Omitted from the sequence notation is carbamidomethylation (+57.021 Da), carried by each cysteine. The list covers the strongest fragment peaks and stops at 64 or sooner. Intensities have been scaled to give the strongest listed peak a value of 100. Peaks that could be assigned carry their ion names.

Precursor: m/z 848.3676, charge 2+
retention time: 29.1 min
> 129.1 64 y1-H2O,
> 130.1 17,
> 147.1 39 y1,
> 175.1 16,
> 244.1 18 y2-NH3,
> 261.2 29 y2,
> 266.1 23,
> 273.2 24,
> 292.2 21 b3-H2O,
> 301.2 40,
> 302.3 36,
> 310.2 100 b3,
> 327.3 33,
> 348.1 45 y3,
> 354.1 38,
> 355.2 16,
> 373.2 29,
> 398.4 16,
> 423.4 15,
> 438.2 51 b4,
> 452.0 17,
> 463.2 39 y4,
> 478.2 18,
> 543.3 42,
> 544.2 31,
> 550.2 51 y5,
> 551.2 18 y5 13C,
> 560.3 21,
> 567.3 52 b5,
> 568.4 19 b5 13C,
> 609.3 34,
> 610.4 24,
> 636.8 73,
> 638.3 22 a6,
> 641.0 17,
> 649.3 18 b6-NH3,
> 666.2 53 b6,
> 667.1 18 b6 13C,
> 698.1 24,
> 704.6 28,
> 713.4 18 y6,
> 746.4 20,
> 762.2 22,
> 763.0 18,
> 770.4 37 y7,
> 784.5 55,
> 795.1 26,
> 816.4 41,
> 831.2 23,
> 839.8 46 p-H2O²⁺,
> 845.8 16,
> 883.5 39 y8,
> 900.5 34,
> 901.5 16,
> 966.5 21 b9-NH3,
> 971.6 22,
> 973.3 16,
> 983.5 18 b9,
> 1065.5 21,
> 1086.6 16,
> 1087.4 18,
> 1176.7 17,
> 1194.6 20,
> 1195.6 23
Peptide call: DGHQEVM(+15.99)LGYSDSNK
Match probability: 99%
Competing matches: n/a
Molecular formula: C69H106N20O28S
Explained intensity: 44%
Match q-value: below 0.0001
From protein: Phosphoenolpyruvate carboxylase (ppc, A0QWX4)
Residues: 579-593

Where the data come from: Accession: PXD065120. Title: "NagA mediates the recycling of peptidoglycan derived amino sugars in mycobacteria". Source species: Mycolicibacterium smegmatis. Proteolysis was carried out with trypsin. Instrument of acquisition: Orbitrap Fusion. Low-resolution MS/MS; allow 0.5 m/z on fragment masses.